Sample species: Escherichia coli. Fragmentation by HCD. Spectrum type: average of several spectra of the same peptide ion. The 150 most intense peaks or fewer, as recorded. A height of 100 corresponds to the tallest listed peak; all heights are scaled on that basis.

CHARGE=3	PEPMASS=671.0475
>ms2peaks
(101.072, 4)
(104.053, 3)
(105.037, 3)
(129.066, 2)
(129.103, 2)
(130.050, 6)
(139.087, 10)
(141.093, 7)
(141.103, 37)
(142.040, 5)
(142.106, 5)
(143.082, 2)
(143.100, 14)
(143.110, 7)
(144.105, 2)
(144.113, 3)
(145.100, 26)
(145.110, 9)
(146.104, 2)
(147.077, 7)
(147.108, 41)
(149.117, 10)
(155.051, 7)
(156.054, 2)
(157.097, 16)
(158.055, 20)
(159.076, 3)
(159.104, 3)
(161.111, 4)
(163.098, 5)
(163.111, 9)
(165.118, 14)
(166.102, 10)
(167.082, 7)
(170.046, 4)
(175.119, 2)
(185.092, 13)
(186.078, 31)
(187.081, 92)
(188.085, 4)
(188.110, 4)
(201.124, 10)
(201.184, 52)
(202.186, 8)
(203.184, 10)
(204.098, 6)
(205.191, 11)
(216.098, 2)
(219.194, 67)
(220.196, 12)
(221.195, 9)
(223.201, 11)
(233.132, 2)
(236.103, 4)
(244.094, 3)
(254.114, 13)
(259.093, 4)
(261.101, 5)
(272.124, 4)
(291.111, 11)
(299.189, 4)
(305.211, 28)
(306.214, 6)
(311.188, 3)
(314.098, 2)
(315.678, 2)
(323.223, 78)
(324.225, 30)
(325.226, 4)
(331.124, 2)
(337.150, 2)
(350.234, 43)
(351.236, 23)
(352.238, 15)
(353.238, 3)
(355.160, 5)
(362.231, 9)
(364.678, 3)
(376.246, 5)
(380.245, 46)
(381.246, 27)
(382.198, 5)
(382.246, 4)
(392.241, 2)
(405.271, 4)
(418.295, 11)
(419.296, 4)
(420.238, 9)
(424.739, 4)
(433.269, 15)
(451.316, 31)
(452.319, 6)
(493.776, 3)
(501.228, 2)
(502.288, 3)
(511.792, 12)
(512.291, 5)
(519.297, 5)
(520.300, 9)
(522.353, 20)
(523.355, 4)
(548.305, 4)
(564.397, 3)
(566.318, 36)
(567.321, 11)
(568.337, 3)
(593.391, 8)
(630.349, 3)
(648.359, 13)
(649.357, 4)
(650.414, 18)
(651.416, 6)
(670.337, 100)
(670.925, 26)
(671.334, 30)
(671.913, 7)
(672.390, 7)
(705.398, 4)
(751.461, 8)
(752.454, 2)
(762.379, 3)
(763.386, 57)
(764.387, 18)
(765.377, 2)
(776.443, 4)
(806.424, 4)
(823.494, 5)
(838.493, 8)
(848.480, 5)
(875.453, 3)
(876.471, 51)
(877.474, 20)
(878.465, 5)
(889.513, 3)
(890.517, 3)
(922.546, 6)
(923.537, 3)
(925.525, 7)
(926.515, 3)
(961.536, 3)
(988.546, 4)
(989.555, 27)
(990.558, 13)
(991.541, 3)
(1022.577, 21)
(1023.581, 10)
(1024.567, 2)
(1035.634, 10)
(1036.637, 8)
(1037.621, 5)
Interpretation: [iTRAQ8plex]-GASQN[Deamidated]IIPSSTGAAK[iTRAQ8plex]
How sure: high
Modifications: an iTRAQ 8-plex tag on the N-terminus, deamidation on N5 and an iTRAQ 8-plex tag on K15
Elemental formula: C72[13C]14H147N23[15N]2O29
Share of listed intensity explained: 29%
Cleavages seen: 14 of 14
Protein match: Glyceraldehyde-3-phosphate dehydrogenase A (gapA, P0A9B2)
Protein positions: 199-213
Interpreted peaks:
immonium Q	101.072
internal PSS-18	254.114
internal PSS	272.124
cleaved tag	305.211
cleaved tag M+1	306.214
internal IIP	324.225
internal IIP M+1	325.226
internal SQN[Deamidated]	331.124
b1	362.231
a2	405.271
b2	433.269
y1	451.316
y1 M+1	452.319
internal PSSTGA	501.228
b3-18	502.288
y8(2+)	511.792
y8(2+) M+1	512.291
b3	520.300
y2	522.353
y2 M+1	523.355
y9(2+)	568.337
y3	593.391
b4-18	630.349
b4	648.359
b4 M+1	649.357
y4	650.414
y4 M+1	651.416
y5	751.461
y5 M+1	752.454
b5	763.386
b5 M+1	764.387
y6	838.493
a6	848.480
b6	876.471
b6 M+1	877.474
b6 M+2	878.465
y7	925.525
y7 M+1	926.515
b7	989.555
b7 M+1	990.558
y8	1022.577
y8 M+1	1023.581
y8 M+2	1024.567